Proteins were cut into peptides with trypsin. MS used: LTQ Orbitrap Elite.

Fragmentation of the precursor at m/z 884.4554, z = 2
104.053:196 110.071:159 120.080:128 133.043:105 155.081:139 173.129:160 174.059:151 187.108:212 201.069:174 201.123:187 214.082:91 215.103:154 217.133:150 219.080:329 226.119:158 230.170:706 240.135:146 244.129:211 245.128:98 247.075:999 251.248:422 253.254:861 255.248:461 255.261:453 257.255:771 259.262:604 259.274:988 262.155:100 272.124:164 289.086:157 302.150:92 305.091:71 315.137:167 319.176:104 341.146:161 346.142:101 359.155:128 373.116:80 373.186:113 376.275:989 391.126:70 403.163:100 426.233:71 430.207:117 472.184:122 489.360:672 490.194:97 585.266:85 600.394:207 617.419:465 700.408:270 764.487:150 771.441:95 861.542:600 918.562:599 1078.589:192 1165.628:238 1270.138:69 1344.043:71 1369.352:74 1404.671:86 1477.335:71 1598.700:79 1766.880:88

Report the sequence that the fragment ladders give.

The precursor sits at m/z 884.4554 with charge 2+, so the neutral mass is 1766.896 Da.

From a start of water plus a proton (19.018), the y ions read from the C-terminal end:
y1 376.275: +357.257 = K(+229.16)
y2 489.360: +113.085 = L/I
y3 617.419: +128.059 = Q
y4 764.487: +147.068 = F
y5 861.542: +97.055 = P
y6 918.562: +57.020 = G
y7 1078.589: +160.027 = C(+57.02)
y8 1165.628: +87.039 = S
From the final y ion to the full peptide (MH+): 602.28 = an unread stretch

b series (read from the N-terminus; start 1.007, a proton):
b2 247.075: +246.068 = a gap that fits D + M (order open)
b3 346.142: +99.067 = V
b4 403.163: +57.021 = G
b5 490.194: +87.031 = S

Joining the ladders at b 490.194 and y 1165.628: 113.09 = L/I

That gives <246.068>VGSLSC(cam)GPFQLK(tmt); these steps do not settle the rest. Each L may be isoleucine.

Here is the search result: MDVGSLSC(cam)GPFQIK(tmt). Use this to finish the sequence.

Gap 246.068 -> MD (246.067)
Whole peptide: calculated 1766.890 Da, measured 1766.896.

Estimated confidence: almost certain
Interpreted peaks: 247.075 = b2, 376.275 = y1, 230.170 = tag ion, 489.360 = y2, 861.542 = y5, 918.562 = y6, 617.419 = y3, 219.080 = a2, 1165.628 = y8, 244.129 = internal VGS, 600.394 = y3-NH3, 104.053 = immonium M, 1078.589 = y7, 272.124 = internal DVG, 226.119 = internal VGS-H2O, 764.487 = y4, 359.155 = internal DVGS, 120.080 = immonium F, 472.184 = b5-H2O, 430.207 = internal GPFQ, 373.186 = internal PFQ, 133.043 = immonium C(cam), 346.142 = b3, 403.163 = b4, 490.194 = b5, 302.150 = internal GPF, 585.266 = b6-H2O, 305.091 = internal SC(cam)G